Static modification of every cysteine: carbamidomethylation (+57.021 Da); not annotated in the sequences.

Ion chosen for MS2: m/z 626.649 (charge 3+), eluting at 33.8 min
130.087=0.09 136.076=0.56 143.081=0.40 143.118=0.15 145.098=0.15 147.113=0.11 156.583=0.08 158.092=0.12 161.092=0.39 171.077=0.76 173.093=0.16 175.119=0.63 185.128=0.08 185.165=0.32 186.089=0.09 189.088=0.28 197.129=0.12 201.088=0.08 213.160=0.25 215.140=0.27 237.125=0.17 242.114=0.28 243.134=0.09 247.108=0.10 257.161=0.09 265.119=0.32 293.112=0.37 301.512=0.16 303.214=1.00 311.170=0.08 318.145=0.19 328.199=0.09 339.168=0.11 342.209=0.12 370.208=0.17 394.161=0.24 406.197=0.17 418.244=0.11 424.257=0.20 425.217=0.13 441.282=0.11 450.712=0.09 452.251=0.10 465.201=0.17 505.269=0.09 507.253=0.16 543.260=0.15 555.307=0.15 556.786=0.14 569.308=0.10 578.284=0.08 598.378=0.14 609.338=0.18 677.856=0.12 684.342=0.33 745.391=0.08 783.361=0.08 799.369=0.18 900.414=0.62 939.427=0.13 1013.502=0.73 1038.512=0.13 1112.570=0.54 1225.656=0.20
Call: STATYEIVITDEHDKR [confident, 99%]
PTMs: none | Calculated monoisotopic mass: 1876.9167 Da | Share of listed intensity explained: 74% | Cleavages seen: 12 of 15 | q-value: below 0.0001 | Observed mass: 1876.925 Da | Stretches of unproven order: S1-T2, A3-Y5
Fragment assignments:
  175.12 y1
  303.21 y2
  418.24 y3
  555.31 y4
  684.34 y5
  799.37 y6
  900.41 y7
  450.71 y7++
  1013.50 y8
  507.25 y8++
  1112.57 y9
  556.79 y9++
  1225.66 y10
  677.86 y11++
  189.09 b2
  158.09 y1-NH3
  171.08 b2-H2O
  242.11 b3-H2O
  161.09 a2
  145.10 internal TA-CO
  173.09 internal TA
  185.17 internal IV-CO
  197.13 internal IT-H2O
  213.16 internal IV
  215.14 internal IT
  237.13 internal TY-CO
  243.13 internal EI
  247.11 internal TY-H2O
  265.12 internal TY
  293.11 internal YE
  394.16 internal TYE
  406.20 internal YEI
  465.20 internal ATYE
  505.27 internal YEIV
  136.08 imm(Y)

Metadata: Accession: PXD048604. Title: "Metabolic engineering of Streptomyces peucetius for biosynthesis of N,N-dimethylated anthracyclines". The sample derives from Streptomyces peucetius subsp. caesius. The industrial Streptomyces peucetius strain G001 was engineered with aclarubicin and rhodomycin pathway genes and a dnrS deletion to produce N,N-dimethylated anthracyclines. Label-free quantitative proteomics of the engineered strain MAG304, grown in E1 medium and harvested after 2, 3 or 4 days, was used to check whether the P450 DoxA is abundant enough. Digestion protease: trypsin. Instrument = Q Exactive HF; fragmentation = HCD.